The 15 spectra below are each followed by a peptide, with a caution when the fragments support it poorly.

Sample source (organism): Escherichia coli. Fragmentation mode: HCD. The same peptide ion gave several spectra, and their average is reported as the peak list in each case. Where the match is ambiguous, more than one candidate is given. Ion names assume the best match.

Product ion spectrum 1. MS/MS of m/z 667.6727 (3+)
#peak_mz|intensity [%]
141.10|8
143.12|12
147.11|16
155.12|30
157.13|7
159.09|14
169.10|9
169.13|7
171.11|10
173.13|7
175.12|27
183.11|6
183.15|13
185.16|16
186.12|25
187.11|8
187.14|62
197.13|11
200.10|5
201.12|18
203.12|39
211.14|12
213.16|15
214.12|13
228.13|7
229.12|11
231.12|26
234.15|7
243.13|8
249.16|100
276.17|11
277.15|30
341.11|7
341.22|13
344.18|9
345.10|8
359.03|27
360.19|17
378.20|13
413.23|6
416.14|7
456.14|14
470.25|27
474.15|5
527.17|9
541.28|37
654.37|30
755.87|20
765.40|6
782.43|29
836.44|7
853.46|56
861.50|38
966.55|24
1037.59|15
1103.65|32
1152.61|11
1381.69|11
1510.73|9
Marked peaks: 175.12 -> y1 +R, 276.17 -> y2 +T, 413.23 -> y3 +H, 470.25 -> y4 +G, 541.28 -> y5 +A, 654.37 -> y6 +L, 782.43 -> y7 +Q, 853.46 -> y8 +A, 966.55 -> y9 +L, 1037.59 -> y10 +A, 1152.61 -> y11 +D, 1381.69 -> y13 +N[+0.9840]N, 1510.73 -> y14 +E, 755.87 -> y14++, 277.15 -> b2 +YI, 378.20 -> b3 +T, 765.40 -> y7-NH3, 836.44 -> y8-NH3, 360.19 -> b3-H2O, 249.16 -> a2, 200.10 -> AQ internal, 243.13 -> IE internal, 344.18 -> TIE internal, 345.10 -> N[+0.9840]ND internal, 416.14 -> N[+0.9840]NDA internal, 474.15 -> EN[+0.9840]ND internal
Peptide call: YITIEN[+0.9840]NDALAQLAGHTR (60%); YITIENN[+0.9840]DALAQLAGHTR (40%)
The peaks do not settle the modification site.
Organism: Escherichia coli

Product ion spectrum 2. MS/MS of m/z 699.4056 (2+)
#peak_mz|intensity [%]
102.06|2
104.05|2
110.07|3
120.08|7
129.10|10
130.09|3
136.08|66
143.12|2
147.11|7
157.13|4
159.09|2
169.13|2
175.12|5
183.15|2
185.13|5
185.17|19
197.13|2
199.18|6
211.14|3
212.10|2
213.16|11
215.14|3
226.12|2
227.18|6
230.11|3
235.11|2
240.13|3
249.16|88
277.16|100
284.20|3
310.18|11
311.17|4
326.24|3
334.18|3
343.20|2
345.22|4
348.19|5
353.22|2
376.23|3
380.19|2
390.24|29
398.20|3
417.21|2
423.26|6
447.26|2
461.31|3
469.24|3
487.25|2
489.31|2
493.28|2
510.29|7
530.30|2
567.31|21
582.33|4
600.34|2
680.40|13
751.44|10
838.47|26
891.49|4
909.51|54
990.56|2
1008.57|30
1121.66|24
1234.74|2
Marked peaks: 147.11 -> y1 +K, 310.18 -> y2 +Y, 423.26 -> y3 +L, 510.29 -> y4 +S, 567.31 -> y5 +G, 680.40 -> y6 +I, 751.44 -> y7 +A, 376.23 -> y7++, 838.47 -> y8 +S, 909.51 -> y9 +A, 1008.57 -> y10 +V, 1121.66 -> y11 +L, 1234.74 -> y12 +L, 277.16 -> b2 +YL, 390.24 -> b3 +L, 489.31 -> b4 +V, 129.10 -> y1-H2O, 130.09 -> y1-NH3, 891.49 -> y9-H2O, 990.56 -> y10-H2O, 249.16 -> a2, 461.31 -> a4, 157.13 -> AI-CO internal, 185.13 -> AI internal, 185.17 -> LV-CO internal, 199.18 -> LL-CO internal, 212.10 -> ASA-H2O internal, 213.16 -> LV internal, 227.18 -> LL internal, 230.11 -> ASA internal, 284.20 -> LVA internal, 326.24 -> LLV internal, 343.20 -> ASAI internal, 136.08 -> imm Y
Peptide call: YLLVASAIGSLYK (99%)
Organism: Escherichia coli

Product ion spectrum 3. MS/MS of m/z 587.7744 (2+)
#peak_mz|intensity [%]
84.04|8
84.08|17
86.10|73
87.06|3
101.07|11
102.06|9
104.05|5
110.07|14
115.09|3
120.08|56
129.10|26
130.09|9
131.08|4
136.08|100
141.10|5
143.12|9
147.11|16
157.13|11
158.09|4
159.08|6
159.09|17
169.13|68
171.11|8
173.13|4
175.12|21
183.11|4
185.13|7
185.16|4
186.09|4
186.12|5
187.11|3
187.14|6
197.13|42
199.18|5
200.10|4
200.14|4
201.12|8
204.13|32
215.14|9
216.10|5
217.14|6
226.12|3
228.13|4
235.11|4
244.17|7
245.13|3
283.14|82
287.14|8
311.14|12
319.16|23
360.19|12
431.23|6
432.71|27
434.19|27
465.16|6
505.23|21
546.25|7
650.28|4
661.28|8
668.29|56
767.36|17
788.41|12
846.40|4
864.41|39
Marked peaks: 147.11 -> y1 +K, 204.13 -> y2 +G, 319.16 -> y3 +D, 434.19 -> y4 +N[+0.9840], 505.23 -> y5 +A, 668.29 -> y6 +Y, 767.36 -> y7 +V, 864.41 -> y8 +P, 432.71 -> y8++, 311.14 -> b2 +YF, 129.10 -> y1-H2O, 130.09 -> y1-NH3, 186.12 -> y2-H2O, 187.11 -> y2-NH3, 650.28 -> y6-H2O, 846.40 -> y8-H2O, 283.14 -> a2, 169.13 -> PV-CO internal, 197.13 -> PV internal, 217.14 -> FP-CO internal, 235.11 -> YA internal, 245.13 -> FP internal, 360.19 -> PVY internal, 431.23 -> PVYA internal, 465.16 -> YAN[+0.9840]D internal, 546.25 -> PVYAN[+0.9840] internal, 661.28 -> PVYAN[+0.9840]D internal, 84.08 -> imm K-NH3, 120.08 -> imm F, 136.08 -> imm Y
Peptide call: YFPVYAN[+0.9840]DGK (99%)
Organism: Escherichia coli

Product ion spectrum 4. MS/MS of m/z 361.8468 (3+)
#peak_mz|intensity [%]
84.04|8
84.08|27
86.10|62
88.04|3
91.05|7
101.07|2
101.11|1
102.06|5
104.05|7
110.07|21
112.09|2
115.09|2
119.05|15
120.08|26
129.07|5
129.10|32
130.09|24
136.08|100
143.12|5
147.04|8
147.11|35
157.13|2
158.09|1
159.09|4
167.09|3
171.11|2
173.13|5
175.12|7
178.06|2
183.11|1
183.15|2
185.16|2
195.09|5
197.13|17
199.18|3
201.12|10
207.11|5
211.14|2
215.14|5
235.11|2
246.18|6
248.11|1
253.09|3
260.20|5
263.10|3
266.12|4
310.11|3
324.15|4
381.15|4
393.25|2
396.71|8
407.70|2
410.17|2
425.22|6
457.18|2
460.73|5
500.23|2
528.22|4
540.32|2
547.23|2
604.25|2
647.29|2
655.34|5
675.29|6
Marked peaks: 147.11 -> y1 +K, 246.18 -> y2 +V, 393.25 -> y3 +F, 197.13 -> y3++, 540.32 -> y4 +F, 655.34 -> y5 +D, 396.71 -> y6++ +H, 425.22 -> y7++ +G, 460.73 -> y8++ +A, 235.11 -> b2 +YA, 129.10 -> y1-H2O, 130.09 -> y1-NH3, 207.11 -> a2, 101.07 -> AG-CO internal, 129.07 -> AG internal, 167.09 -> GH-CO internal, 195.09 -> GH internal, 253.09 -> HD internal, 263.10 -> DF internal, 266.12 -> AGH internal, 310.11 -> GHD internal, 381.15 -> AGHD internal, 410.17 -> DFF internal, 457.18 -> GHDF internal, 547.23 -> HDFF internal, 84.08 -> imm K-NH3, 88.04 -> imm D, 101.11 -> imm K, 110.07 -> imm H, 120.08 -> imm F, 136.08 -> imm Y
Peptide call: YAGHDFFVK (99%)
Organism: Escherichia coli

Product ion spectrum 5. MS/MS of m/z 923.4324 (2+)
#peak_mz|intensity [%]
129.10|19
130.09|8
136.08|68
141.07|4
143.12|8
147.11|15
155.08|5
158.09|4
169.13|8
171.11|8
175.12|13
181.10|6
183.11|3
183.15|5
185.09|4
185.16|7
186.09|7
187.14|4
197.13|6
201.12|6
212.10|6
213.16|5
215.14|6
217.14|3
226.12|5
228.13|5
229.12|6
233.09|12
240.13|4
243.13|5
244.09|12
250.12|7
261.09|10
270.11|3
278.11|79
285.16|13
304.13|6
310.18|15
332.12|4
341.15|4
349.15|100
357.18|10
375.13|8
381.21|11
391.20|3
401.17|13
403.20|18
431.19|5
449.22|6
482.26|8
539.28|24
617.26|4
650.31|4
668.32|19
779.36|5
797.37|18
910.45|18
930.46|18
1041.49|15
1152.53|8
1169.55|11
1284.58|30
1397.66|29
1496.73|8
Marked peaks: 147.11 -> y1 +K, 310.18 -> y2 +Y, 381.21 -> y3 +A, 482.26 -> y4 +T, 539.28 -> y5 +G, 668.32 -> y6 +E, 797.37 -> y7 +E, 910.45 -> y8 +L, 1041.49 -> y9 +M, 1169.55 -> y10 +Q, 1284.58 -> y11 +D, 1397.66 -> y12 +I, 1496.73 -> y13 +V, 129.10 -> y1-H2O, 130.09 -> y1-NH3, 650.31 -> y6-H2O, 779.36 -> y7-H2O, 1152.53 -> y10-NH3, 261.09 -> b2-H2O, 332.12 -> b3-H2O, 431.19 -> b4-H2O, 143.12 -> AV-CO internal, 171.11 -> AV internal, 185.16 -> VI-CO internal, 201.12 -> ID-CO internal, 213.16 -> VI internal, 215.14 -> LE-CO internal, 229.12 -> ID internal, 243.13 -> LE internal, 244.09 -> DQ internal, 357.18 -> IDQ internal, 375.13 -> DQM internal, 136.08 -> imm Y
Peptide call: YN[+0.9840]AVIDQMLEEGTAYK (99%)
Organism: Escherichia coli

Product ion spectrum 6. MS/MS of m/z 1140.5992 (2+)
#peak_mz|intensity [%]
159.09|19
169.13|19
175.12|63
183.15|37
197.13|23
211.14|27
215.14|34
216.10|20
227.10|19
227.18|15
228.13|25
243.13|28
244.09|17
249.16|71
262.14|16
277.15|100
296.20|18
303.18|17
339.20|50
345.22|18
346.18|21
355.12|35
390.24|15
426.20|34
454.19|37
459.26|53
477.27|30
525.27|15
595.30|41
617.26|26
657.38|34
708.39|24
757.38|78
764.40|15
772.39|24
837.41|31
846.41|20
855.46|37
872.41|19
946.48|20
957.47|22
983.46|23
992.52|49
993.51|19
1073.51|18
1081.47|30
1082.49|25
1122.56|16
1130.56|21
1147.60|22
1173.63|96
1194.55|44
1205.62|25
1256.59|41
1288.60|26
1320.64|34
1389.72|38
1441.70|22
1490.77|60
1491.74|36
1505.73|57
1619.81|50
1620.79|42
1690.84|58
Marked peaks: 262.14 -> y2 +DK, 595.30 -> y5 +GYL, 708.39 -> y6 +L, 855.46 -> y7 +F, 992.52 -> y8 +H, 1205.62 -> y10 +NV, 1320.64 -> y11 +D, 1490.77 -> y13 +GL, 1619.81 -> y14 +E, 1690.84 -> y15 +A, 277.15 -> b2 +YI, 390.24 -> b3 +I, 477.27 -> b4 +S, 837.41 -> y15-NH3++, 993.51 -> y18-H2O++, 459.26 -> b4-H2O, 249.16 -> a2, 1620.79 -> y14 M+1
Peptide call: YIISLAEGLDNVHFLGYLDK (99%)
Organism: Escherichia coli

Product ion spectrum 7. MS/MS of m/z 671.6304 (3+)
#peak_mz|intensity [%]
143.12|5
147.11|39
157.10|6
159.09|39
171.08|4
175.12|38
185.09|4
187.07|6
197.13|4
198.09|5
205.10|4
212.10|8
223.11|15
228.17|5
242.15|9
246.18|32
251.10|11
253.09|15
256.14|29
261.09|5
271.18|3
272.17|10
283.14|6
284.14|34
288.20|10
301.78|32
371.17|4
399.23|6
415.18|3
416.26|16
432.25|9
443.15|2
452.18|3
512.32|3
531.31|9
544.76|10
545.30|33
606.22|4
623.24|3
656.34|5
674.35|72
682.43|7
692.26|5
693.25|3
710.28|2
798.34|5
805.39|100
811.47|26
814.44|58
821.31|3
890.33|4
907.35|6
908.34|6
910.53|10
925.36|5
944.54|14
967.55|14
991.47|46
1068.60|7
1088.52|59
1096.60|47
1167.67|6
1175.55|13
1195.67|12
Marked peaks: 175.12 -> y1 +R, 288.20 -> y2 +I, 416.26 -> y3 +Q, 545.30 -> y4 +E, 674.35 -> y5 +E, 805.39 -> y6 +M, 991.47 -> y7 +W, 1088.52 -> y8 +P, 544.76 -> y8++, 1175.55 -> y9 +S, 251.10 -> b2 +YS, 452.18 -> b4 +NS, 623.24 -> b6 +NG, 710.28 -> b7 +S, 925.36 -> b9 +QS, 271.18 -> y2-NH3, 399.23 -> y3-NH3, 656.34 -> y5-H2O, 606.22 -> b6-NH3, 692.26 -> b7-H2O, 693.25 -> b7-NH3, 821.31 -> b8-NH3, 907.35 -> b9-H2O, 908.34 -> b9-NH3, 223.11 -> a2, 157.10 -> SP-CO internal, 185.09 -> SP internal, 242.15 -> QI internal, 256.14 -> PW-CO internal, 261.09 -> ME internal, 284.14 -> PW internal, 371.17 -> SPW internal, 415.18 -> PWM internal, 159.09 -> imm W
Peptide call: YSNSNGSQSPWMEEQIR (99%)
Organism: Escherichia coli

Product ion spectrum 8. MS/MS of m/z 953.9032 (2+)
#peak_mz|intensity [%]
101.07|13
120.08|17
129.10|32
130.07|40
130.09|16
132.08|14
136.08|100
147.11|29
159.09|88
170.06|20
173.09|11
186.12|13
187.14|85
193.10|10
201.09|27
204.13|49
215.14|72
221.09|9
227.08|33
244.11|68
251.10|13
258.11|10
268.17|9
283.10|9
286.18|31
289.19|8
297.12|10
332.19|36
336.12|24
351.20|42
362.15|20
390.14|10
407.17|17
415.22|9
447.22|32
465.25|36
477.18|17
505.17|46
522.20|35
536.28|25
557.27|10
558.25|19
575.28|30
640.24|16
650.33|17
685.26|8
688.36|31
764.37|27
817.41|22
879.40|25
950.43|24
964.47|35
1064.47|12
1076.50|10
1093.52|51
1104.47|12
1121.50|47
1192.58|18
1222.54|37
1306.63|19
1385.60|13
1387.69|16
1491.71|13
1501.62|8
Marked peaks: 147.11 -> y1 +K, 204.13 -> y2 +G, 351.20 -> y3 +F, 465.25 -> y4 +N, 536.28 -> y5 +A, 650.33 -> y6 +N, 764.37 -> y7 +N, 879.40 -> y8 +D, 950.43 -> y9 +A, 1064.47 -> y10 +N, 1121.50 -> y11 +G, 1222.54 -> y12 +T, 1385.60 -> y13 +Y, 244.11 -> b2 +WG, 407.17 -> b3 +Y, 522.20 -> b4 +D, 685.26 -> b5 +Y, 129.10 -> y1-H2O, 130.09 -> y1-NH3, 186.12 -> y2-H2O, 1104.47 -> y11-NH3, 193.10 -> GY-CO internal, 221.09 -> GY internal, 336.12 -> GYD internal, 120.08 -> imm F, 136.08 -> imm Y, 159.09 -> imm W
Peptide call: WGYDYTGNADNNANFGK (99%)
Organism: Escherichia coli

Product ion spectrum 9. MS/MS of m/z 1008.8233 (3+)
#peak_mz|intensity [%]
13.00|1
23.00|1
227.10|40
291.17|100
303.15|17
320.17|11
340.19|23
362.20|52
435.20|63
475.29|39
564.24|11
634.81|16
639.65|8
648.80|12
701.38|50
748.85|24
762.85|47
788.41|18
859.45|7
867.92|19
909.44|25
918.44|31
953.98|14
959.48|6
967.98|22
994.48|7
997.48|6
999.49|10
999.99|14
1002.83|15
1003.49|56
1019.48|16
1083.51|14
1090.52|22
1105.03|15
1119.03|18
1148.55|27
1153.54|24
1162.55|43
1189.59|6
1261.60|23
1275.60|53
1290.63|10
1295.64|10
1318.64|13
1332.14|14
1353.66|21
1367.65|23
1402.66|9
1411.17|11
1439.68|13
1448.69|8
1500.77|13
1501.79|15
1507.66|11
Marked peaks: 291.17 -> y3 +SGK, 362.20 -> y4 +A, 475.29 -> y5 +L, 701.38 -> y7 +PE, 788.41 -> y8 +S, 859.45 -> y9 +A, 1019.48 -> y10 +C[+57.0215], 1090.52 -> y11 +A, 1189.59 -> y12 +V, 1290.63 -> y13 +T, 1500.77 -> y15 +PL, 1295.64 -> y24++, 320.17 -> b2 +YR, 435.20 -> b3 +D, 564.24 -> b4 +E, 648.80 -> b10++, 762.85 -> b12++ +PM, 867.92 -> b14++ +PL, 918.44 -> b15++ +T, 967.98 -> b16++ +V, 1003.49 -> b17++ +A, 1083.51 -> b18++ +C[+57.0215], 1119.03 -> b19++ +A, 1162.55 -> b20++ +S, 1275.60 -> b22++ +PE, 1332.14 -> b23++ +L, 1367.65 -> b24++ +A, 1411.17 -> b25++ +S, 1439.68 -> b26++ +G, 303.15 -> b2-NH3, 1507.66 -> b12-NH3, 909.44 -> b15-H2O++, 994.48 -> b17-H2O++, 1153.54 -> b20-H2O++, 1402.66 -> b25-NH3++, 1002.83 -> parent-H2O+++, 227.10 -> PE internal, 340.19 -> PEL internal, 1501.79 -> y15 M+1
Peptide call: YRDERYPTQSPMPLTVAC[+57.0215]ASPELASGK (99%)
Organism: Escherichia coli

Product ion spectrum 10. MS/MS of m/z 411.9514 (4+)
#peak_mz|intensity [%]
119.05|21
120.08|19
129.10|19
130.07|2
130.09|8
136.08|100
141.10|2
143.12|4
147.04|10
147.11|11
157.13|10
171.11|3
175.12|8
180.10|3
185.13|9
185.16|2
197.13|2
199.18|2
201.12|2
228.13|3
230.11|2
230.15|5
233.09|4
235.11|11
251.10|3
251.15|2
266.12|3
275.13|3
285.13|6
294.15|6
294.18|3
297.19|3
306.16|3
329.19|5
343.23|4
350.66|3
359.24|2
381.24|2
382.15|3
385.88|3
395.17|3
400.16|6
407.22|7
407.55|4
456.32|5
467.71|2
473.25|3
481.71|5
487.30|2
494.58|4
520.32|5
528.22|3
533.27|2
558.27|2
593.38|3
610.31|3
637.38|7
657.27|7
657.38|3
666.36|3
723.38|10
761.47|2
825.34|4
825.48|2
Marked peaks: 147.11 -> y1 +K, 294.15 -> y2 +M[+15.9949], 520.32 -> y4 +IL, 657.38 -> y5 +H, 329.19 -> y5++, 610.31 -> y10++, 494.58 -> y12+++ +DF, 129.10 -> y1-H2O, 130.09 -> y1-NH3, 230.15 -> y2-CH4SO, 343.23 -> y3-CH4SO, 456.32 -> y4-CH4SO, 593.38 -> y5-CH4SO, 297.19 -> y5-CH4SO++, 761.47 -> y7-CH4SO, 533.27 -> y9-NH3++, 251.10 -> a2, 251.15 -> HI internal, 266.12 -> HQ internal, 285.13 -> FH internal, 306.16 -> PAH internal, 395.17 -> HQE internal, 400.16 -> DFH internal, 528.22 -> DFHQ internal, 120.08 -> imm F, 136.08 -> imm Y
Peptide call: YDFHQEPAHILM[+15.9949]K (99%)
Organism: Escherichia coli

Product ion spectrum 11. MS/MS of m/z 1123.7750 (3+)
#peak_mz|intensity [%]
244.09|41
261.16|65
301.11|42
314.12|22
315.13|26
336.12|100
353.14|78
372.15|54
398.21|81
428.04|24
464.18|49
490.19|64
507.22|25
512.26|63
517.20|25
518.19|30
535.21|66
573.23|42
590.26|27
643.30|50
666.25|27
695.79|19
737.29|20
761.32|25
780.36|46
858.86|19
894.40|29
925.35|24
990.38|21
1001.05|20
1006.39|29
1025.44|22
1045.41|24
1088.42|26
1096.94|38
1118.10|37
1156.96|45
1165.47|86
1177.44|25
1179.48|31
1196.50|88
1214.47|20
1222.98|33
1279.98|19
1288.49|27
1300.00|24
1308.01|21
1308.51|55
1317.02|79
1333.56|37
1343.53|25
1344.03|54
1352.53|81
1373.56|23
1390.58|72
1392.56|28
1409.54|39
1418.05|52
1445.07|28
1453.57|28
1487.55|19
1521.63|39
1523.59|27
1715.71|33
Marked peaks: 261.16 -> y3 +GGK, 398.21 -> y4 +H, 512.26 -> y5 +N, 643.30 -> y6 +M, 780.36 -> y7 +H, 894.40 -> y8 +N, 1025.44 -> y9 +M, 1196.50 -> y11 +GN, 1333.56 -> y12 +H, 1390.58 -> y13 +G, 695.79 -> y13++, 1521.63 -> y14 +M, 761.32 -> y14++, 1715.71 -> y16 +GH, 1096.94 -> y20++, 1165.47 -> y21++ +H, 1222.98 -> y22++ +D, 1317.02 -> y24++ +GM, 1352.53 -> y25++ +A, 1418.05 -> y26++ +M, 1453.57 -> y27++ +A, 336.12 -> b3 +YGD, 464.18 -> b4 +Q, 535.21 -> b5 +A, 666.25 -> b6 +M, 737.29 -> b7 +A, 925.35 -> b9 +GM, 1177.44 -> b11 +DH, 1179.48 -> y11-NH3, 1373.56 -> y13-NH3, 1088.42 -> y20-NH3++, 1156.96 -> y21-NH3++, 1214.47 -> y22-NH3++, 1279.98 -> y23-NH3++, 1308.01 -> y24-H2O++, 1308.51 -> y24-NH3++, 1343.53 -> y25-H2O++, 1344.03 -> y25-NH3++, 1409.54 -> y26-NH3++, 1445.07 -> y27-NH3++, 517.20 -> b5-H2O, 518.19 -> b5-NH3, 507.22 -> a5, 1118.10 -> parent-NH3+++, 244.09 -> DQ internal, 301.11 -> GDQ internal, 315.13 -> DQA internal, 372.15 -> GDQA internal
Peptide call: YGDQAMAGMDHSQMMGHMGHGNMNHMNHGGK (99%)
Organism: Escherichia coli

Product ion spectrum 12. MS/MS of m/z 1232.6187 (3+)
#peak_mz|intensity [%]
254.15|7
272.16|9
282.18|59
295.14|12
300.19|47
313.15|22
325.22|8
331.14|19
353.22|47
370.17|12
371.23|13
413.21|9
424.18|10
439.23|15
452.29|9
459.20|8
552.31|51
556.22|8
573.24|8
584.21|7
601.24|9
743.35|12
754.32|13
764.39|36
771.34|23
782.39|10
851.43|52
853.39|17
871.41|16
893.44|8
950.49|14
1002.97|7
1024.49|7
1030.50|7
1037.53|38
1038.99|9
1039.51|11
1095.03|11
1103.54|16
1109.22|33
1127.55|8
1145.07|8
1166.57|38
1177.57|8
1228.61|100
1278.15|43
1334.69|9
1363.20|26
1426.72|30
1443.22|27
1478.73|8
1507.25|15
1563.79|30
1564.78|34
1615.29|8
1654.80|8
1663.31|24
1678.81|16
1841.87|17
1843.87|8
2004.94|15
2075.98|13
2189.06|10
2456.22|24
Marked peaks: 439.23 -> y3 +YTR, 552.31 -> y4 +I, 764.39 -> y6 +PD, 851.43 -> y7 +S, 950.49 -> y8 +V, 1037.53 -> y9 +S, 1166.57 -> y10 +E, 1426.72 -> y12 +FI, 1563.79 -> y13 +H, 782.39 -> y13++, 1678.81 -> y14 +D, 1841.87 -> y15 +Y, 2004.94 -> y16 +Y, 1002.97 -> y16++, 2075.98 -> y17 +A, 2189.06 -> y18 +L, 1095.03 -> y18++, 2456.22 -> y21 +PAV, 1228.61 -> y21++, 1278.15 -> y22++ +V, 1334.69 -> y23++ +I, 1363.20 -> y24++ +G, 1443.22 -> y25++ +C[+57.0215], 1478.73 -> y26++ +A, 1507.25 -> y27++ +G, 1663.31 -> y30++ +PTN, 300.19 -> b3 +VVT, 371.23 -> b4 +A, 1654.80 -> y30-NH3++, 282.18 -> b3-H2O, 353.22 -> b4-H2O, 254.15 -> VTA-H2O internal, 272.16 -> VTA internal, 295.14 -> PTN-H2O internal, 313.15 -> PTN internal, 331.14 -> C[+57.0215]GI internal, 370.17 -> PTNG internal, 452.29 -> PAVLA internal, 601.24 -> PTNGAC[+57.0215] internal, 1564.78 -> y13 M+1
Peptide call: VVTAPTNGAC[+57.0215]GIVPAVLAYYDHFIESVSPDIYTR (99%)
Organism: Escherichia coli

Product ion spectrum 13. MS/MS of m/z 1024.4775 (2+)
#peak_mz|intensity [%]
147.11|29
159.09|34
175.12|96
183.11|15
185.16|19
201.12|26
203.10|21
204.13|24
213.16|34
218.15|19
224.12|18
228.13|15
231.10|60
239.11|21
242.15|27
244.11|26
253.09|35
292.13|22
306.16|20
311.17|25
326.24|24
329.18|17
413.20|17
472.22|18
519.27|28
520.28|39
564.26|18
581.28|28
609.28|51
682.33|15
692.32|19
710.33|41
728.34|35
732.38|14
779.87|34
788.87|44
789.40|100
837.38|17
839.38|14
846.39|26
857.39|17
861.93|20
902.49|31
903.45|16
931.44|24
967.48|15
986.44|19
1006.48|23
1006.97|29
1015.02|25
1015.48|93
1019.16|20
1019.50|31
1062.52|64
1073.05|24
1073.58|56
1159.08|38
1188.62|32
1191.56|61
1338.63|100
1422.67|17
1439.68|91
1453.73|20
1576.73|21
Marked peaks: 175.12 -> y1 +R, 306.16 -> y2 +M, 519.27 -> y4 +NV, 732.38 -> y6 +NV, 789.40 -> y7 +G, 902.49 -> y8 +I, 1062.52 -> y9 +C[+57.0215], 1191.56 -> y10 +E, 1338.63 -> y11 +F, 1439.68 -> y12 +T, 1576.73 -> y13 +H, 788.87 -> y13++, 846.39 -> y14++ +D, 931.44 -> y16++ +GI, 244.11 -> b2 +WG, 472.22 -> b4 +ID, 609.28 -> b5 +H, 710.33 -> b6 +T, 857.39 -> b7 +F, 986.44 -> b8 +E, 779.87 -> y13-H2O++, 837.38 -> y14-H2O++, 692.32 -> b6-H2O, 839.38 -> b7-H2O, 581.28 -> a5, 682.33 -> a6, 1015.48 -> parent-H2O++, 239.11 -> HT internal, 253.09 -> DH internal, 159.09 -> imm W
Peptide call: WGIDHTFEC[+57.0215]IGNVNVMR (99%)
Organism: Escherichia coli

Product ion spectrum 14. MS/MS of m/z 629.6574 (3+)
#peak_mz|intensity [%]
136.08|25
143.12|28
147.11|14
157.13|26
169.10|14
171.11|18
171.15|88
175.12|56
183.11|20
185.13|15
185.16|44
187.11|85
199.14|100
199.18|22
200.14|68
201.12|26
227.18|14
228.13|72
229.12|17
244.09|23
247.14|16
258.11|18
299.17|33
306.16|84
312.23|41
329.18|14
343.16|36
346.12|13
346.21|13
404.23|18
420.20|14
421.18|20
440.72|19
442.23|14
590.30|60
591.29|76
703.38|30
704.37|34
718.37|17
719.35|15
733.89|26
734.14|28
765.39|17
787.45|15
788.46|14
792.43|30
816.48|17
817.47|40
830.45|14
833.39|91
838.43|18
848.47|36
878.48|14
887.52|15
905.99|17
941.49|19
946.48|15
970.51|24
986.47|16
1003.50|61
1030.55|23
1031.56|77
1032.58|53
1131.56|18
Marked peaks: 175.12 -> y1 +R, 306.16 -> y2 +M, 421.18 -> y3 +N[+0.9840], 591.29 -> y5 +GL, 719.35 -> y6 +Q, 833.39 -> y7 +N, 946.48 -> y8 +L, 1003.50 -> y9 +G, 1131.56 -> y10 +Q, 199.14 -> b2 +VV, 312.23 -> b3 +I, 941.49 -> b10, 986.47 -> y9-NH3, 171.15 -> a2, 299.17 -> QGL internal, 346.12 -> GC[+57.0215]GA internal
Peptide call: VVIVGC[+57.0215]GAQGLNQGLN[+0.9840]MR (80%); VVIVGC[+57.0215]GAQGLN[+0.9840]QGLNMR (15%)
The peaks do not settle the modification site.
Organism: Escherichia coli

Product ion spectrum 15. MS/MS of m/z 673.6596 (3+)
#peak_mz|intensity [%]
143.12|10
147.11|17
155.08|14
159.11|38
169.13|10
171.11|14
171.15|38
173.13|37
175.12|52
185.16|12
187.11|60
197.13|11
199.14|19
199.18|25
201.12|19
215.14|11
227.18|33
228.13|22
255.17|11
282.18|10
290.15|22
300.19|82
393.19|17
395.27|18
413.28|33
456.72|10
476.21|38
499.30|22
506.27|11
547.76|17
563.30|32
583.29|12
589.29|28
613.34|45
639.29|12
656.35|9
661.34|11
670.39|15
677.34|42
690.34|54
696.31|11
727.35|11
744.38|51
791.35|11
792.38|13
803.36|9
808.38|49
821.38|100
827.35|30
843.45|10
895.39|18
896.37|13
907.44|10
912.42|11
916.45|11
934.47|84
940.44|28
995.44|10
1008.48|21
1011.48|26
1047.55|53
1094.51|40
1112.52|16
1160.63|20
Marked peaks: 175.12 -> y1 +R, 393.19 -> y3 +AM[+15.9949], 563.30 -> y5 +GL, 677.34 -> y6 +N, 808.38 -> y7 +M, 907.44 -> y8 +V, 199.14 -> b2 +VV, 639.29 -> b6, 696.31 -> b7 +G, 827.35 -> b8 +M, 940.44 -> b9 +L, 1011.48 -> b10 +A, 1112.52 -> b11 +T, 499.30 -> y5-CH4SO, 613.34 -> y6-CH4SO, 744.38 -> y7-CH4SO, 791.35 -> y7-NH3, 843.45 -> y8-CH4SO, 1094.51 -> b11-H2O, 547.76 -> b11-H2O++, 171.15 -> a2
Peptide call: VVGDHMGMLATVMNGLAM[+15.9949]R (99%)
Organism: Escherichia coli